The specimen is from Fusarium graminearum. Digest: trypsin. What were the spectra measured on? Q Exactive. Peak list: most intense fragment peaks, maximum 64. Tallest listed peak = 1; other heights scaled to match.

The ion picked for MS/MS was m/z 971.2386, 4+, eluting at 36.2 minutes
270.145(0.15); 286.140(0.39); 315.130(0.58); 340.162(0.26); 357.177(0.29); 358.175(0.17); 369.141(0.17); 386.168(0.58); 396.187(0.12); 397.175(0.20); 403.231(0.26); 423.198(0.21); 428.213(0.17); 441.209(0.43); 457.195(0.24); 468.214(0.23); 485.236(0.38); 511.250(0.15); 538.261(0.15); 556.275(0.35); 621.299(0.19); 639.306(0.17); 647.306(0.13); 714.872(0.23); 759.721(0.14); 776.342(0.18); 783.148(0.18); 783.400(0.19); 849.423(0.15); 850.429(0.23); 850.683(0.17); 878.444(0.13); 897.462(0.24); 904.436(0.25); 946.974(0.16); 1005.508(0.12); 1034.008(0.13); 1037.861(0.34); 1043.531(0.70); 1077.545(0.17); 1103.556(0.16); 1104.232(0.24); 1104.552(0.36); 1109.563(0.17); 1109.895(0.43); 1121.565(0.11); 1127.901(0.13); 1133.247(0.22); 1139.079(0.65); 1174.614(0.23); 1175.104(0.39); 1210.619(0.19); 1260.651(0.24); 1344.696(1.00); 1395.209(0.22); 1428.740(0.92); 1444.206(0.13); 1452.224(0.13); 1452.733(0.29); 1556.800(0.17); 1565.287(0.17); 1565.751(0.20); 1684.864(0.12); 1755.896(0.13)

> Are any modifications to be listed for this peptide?
Negative.

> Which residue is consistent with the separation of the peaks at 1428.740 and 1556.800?
The peaks are 128.060 apart, matching glutamine (Q) with residue mass 128.059.

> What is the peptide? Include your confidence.
AQDAVAPTPQNTPATAAPISSHAQQPGVASIKEEDLDR (0.99)

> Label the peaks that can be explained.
{"y26^2": 1344.696, "y13": 1428.740, "y30^3": 1043.531, "y21^2": 1139.079, "b4": 386.168, "b3": 315.130, "y32^3 isotope": 1109.895, "TPQN internal": 441.209, "DAV internal": 286.140, "b5": 485.236, "y9": 1104.552, "b6": 556.275, "DAVA internal": 357.177, "y28^2 isotope": 1452.733, "y3": 403.231, "PQN internal": 340.162, "y7": 904.436, "y24^2": 1260.651, "y22^2": 1174.614, "b5-NH3": 468.214, "y13^2": 714.872, "y33^3": 1133.247, "y27^2": 1395.209, "y22^3": 783.400, "y6": 776.342, "b4-NH3": 369.141, "PTPQNT internal": 639.306, "a4": 358.175, "y32^3": 1109.563, "y14": 1556.800, "y17^2": 946.974, "b6-H2O": 538.261, "APT internal": 270.145, "y21^3": 759.721, "y28^2": 1452.224, "y16^2": 878.444, "y16": 1755.896, "y19^2": 1034.008, "y5": 647.306, "y15": 1684.864}

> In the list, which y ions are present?
y3, y5, y6, y7, y9, y13, y14, y15, y16, y17, y19, y21, y22, y24, y26, y27, y28, y30, y32 and y33.